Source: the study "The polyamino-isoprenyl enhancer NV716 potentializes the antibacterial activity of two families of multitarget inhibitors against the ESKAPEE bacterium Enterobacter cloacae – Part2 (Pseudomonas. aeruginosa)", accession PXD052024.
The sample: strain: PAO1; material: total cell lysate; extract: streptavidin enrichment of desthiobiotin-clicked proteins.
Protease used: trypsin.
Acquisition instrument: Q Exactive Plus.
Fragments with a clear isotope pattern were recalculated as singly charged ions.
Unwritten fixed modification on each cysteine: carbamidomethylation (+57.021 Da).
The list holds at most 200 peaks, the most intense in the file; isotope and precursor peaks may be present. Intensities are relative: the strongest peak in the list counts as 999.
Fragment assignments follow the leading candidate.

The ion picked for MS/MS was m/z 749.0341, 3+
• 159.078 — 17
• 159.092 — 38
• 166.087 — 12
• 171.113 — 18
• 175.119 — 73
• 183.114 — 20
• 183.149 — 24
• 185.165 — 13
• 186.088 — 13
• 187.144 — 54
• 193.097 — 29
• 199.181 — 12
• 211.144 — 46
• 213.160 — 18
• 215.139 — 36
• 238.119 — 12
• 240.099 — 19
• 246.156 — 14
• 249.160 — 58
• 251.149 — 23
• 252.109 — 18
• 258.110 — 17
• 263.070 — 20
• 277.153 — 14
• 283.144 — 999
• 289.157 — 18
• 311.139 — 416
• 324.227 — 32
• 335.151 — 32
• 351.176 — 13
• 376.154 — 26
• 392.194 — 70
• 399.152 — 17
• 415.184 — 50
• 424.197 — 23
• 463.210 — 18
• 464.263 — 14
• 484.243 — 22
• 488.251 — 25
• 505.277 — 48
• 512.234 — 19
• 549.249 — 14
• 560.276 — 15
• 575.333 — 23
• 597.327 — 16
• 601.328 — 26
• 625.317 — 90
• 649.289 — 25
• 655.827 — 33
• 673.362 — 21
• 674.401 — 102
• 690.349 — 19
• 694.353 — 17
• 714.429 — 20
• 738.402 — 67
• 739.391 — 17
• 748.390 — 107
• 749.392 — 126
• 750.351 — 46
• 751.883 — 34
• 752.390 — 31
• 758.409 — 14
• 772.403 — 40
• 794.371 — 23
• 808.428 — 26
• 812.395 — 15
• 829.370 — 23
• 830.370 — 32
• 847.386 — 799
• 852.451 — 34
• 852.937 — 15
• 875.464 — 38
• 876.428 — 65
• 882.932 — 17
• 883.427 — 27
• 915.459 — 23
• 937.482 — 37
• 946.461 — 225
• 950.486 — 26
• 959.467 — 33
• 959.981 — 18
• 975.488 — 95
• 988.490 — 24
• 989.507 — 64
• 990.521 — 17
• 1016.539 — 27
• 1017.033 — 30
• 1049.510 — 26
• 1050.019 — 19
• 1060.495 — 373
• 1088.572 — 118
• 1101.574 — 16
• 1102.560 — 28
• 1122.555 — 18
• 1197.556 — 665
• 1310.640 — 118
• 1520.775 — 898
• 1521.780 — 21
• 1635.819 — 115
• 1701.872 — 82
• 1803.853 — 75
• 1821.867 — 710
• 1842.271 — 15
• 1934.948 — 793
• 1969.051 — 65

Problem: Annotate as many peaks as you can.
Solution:
* 283.144 = a2
* 1520.775 = y12
* 847.386 = y6
* 1934.948 = y16
* 1821.867 = y15
* 1197.556 = y9
* 311.139 = b2
* 1060.495 = y8
* 946.461 = y7
* 1310.640 = y10
* 1635.819 = y13
* 674.401 = int(PLLHNV)
* 1803.853 = y15-18
* 175.119 = y1
* 249.160 = int(YL-28)
* 415.184 = int(LGED)
* 211.144 = int(PL)
* 159.092 = immonium W
* 751.883 = y12-18^2
* 655.827 = y10^2
* 959.467 = y16-17^2
* 324.227 = int(PLL)
* 830.370 = y6-17
* 335.151 = y2
* 752.390 = y12-18^2+i
* 883.427 = b15-17^2
* 1049.510 = y17^2
* 649.289 = y4
* 183.149 = int(PL-28)
* 424.197 = y6^2
* 251.149 = int(LH)
* 575.333 = int(PLLHN)
* 829.370 = y6-18
* 1521.780 = y12+i
* 1050.019 = y17^2+i
* 252.109 = int(HN)
* 171.113 = int(LG)
* 463.210 = y3
* 399.152 = int(GEDP)
* 882.932 = y14^2
* 464.263 = int(LHNV)
* 277.153 = int(YL)
* 351.176 = int(HNV)

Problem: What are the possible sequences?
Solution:
#1 FYLGEDPLLHNVPTWQCR - 0.99

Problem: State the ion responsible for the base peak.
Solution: The signal at m/z 283.144 corresponds to a2, namely the first 2 residues (FY), charge 1+, minus CO.

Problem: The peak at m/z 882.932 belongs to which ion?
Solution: m/z 882.932 is assigned as y14^2, that is, the last 14 residues (EDPLLHNVPTWQCR), charge 2+.

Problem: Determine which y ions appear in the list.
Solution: y1, y2, y3, y4, y6, y7, y8, y9, y10, y12, y13, y14, y15, y16 and y17.

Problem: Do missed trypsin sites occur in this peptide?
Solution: It has none.